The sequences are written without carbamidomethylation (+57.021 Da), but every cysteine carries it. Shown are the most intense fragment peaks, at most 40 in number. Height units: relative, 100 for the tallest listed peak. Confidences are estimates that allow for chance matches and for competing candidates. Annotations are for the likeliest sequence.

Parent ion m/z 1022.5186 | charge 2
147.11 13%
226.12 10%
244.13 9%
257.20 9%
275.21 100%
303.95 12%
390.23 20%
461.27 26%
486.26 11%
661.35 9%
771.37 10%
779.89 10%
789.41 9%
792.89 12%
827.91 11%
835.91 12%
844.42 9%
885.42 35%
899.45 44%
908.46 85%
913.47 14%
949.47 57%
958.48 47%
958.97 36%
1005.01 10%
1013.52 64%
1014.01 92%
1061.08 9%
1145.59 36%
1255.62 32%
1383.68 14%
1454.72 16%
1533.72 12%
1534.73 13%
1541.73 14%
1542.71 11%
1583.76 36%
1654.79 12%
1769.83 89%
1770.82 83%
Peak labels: none made
Plausible peptides: no reliable match
Measured neutral mass: 2043.023 Da

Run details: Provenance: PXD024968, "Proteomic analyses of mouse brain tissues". The sample derives from Mus musculus. For digestion, trypsin was used. For these measurements the instrument was Q Exactive HF and fragmentation was done by HCD.